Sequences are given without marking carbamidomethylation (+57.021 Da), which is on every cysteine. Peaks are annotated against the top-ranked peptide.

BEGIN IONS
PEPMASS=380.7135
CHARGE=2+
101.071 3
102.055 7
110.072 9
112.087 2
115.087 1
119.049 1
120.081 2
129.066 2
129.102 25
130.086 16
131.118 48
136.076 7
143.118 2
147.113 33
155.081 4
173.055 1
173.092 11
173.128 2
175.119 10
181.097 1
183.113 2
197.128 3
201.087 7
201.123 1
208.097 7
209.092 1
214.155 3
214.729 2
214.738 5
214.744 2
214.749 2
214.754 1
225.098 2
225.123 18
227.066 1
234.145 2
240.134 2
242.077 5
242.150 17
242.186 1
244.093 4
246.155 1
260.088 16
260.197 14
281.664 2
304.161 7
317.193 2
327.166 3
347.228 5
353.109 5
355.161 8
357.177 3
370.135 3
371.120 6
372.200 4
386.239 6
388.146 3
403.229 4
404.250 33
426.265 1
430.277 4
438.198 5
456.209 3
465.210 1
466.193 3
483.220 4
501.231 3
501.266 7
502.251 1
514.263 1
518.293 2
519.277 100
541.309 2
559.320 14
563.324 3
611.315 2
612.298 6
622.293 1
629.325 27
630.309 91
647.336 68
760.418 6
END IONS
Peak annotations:
  147.113 y1
  260.197 y2
  347.228 y3
  404.250 y4
  519.277 y5
  647.336 y6
  242.150 b2
  357.177 b3
  501.231 b5
  129.102 y1-18
  130.086 y1-17
  242.186 y2-18
  386.239 y4-18
  501.266 y5-18
  502.251 y5-17
  629.325 y6-18
  630.309 y6-17
  225.123 b2-17
  483.220 b5-18
  214.155 a2
  372.200 precursor-17^2
  760.418 precursor
  173.055 int. DG
  173.128 int. SI-28
  183.113 int. SI-18
  201.123 int. SI
  242.077 int. DGS-18
  244.093 int. QD
  260.088 int. DGS
  388.146 int. QDGS
  101.071 Imm-Q
Proposed sequence: LQDGSIK (99%)
Molecular formula: C32H57N9O12; Calculated mass: 759.4127 Da; Precursor error: -0.3 ppm; Intensity explained: 69%; Bonds covered: 6 of 6; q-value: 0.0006; Source protein: Protein-L-isoaspartate(D-aspartate) O-methyltransferase (PCMT1, P22061); Species: Homo sapiens; Order not fixed by the main ion series: none

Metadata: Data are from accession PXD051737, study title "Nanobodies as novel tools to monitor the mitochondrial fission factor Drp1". Sample: Homo sapiens. Conditions of this sample: strain: U2OS; material: cell lysate pull-down (bound fraction); extract: nanotrap immunoprecipitation. Enzyme used for proteolysis: trypsin. The mass spectrometer was Q Exactive HF. The peak lists were processed by MaxQuant, which moves fragments of known charge to their 1+ m/z.